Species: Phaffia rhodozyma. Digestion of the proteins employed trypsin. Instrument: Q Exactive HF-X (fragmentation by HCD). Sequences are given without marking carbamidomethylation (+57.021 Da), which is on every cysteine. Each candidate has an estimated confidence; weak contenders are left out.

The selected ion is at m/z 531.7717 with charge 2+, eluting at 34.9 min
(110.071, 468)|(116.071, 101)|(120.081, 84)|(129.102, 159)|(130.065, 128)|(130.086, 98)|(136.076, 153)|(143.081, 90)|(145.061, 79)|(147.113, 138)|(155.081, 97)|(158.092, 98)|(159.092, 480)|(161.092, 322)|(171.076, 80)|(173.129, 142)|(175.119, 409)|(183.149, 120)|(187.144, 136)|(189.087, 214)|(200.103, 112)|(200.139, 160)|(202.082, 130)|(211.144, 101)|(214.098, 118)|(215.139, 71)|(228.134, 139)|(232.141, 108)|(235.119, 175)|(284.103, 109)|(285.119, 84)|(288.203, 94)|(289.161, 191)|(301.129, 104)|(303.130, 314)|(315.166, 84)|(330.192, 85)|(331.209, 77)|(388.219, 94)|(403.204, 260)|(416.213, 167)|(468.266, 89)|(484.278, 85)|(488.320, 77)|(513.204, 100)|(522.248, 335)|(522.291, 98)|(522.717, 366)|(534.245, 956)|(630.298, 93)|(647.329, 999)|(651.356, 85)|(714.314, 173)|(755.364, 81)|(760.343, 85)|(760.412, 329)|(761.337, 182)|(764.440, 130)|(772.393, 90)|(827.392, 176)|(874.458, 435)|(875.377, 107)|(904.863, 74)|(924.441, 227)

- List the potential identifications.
  TSNLLMNNR, high

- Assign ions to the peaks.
  647.329 is y5, 534.245 is y4, 874.458 is y7, 175.119 is y1, 760.412 is y6, 161.092 is a2, 303.130 is b3, 403.204 is y3, 189.087 is b2, 289.161 is y2, 416.213 is b4, 200.139 is int. NL-CO, 228.134 is int. NL, 202.082 is int. SN, 158.092 is y1-NH3, 388.219 is a4, 630.298 is y5-NH3, 315.166 is int. SNL, 285.119 is b3-H2O, 171.076 is b2-H2O

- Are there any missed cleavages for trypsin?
  Missed cleavages: none.

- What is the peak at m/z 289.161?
  At m/z 289.161 the ion is y2, which denotes the last 2 residues (NR), charge 1+.

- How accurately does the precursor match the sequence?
  theoretical_mz=531.7717; error=+0.1 ppm.